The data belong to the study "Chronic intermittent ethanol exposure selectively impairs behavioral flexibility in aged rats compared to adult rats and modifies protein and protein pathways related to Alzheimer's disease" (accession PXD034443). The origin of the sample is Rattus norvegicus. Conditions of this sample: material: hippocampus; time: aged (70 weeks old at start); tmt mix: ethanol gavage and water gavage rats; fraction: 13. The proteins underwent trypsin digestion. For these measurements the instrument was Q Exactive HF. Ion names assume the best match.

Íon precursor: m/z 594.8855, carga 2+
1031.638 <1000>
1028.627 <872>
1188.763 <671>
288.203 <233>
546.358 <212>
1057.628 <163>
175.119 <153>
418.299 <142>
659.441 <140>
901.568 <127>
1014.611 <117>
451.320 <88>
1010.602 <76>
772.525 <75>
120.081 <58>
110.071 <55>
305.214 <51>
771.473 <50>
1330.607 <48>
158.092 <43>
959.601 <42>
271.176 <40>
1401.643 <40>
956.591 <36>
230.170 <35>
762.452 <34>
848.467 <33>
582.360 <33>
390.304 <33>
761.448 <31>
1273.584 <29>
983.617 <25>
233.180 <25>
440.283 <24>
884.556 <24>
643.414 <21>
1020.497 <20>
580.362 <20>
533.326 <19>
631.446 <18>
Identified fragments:
175.12,y1 +R
288.20,y2 +L
643.41,y5 +LIE
771.47,y6 +Q
418.30,b1 +(+304.21)-L
546.36,b2 +Q
659.44,b3 +L
772.53,b4 +I
901.57,b5 +E
158.09,y1-NH3
271.18,y2-NH3
390.30,a1
631.45,a3
1188.76,precursor
305.21,cleaved tag
Top candidate: (+304.21)-LQLIELR
Assignment confidence: 0.60
Lower-ranked matches: (+304.21)-LQILELR 0.35; (+304.21)-LQLLEIR 0.05
Neutral mass: 1187.756 Da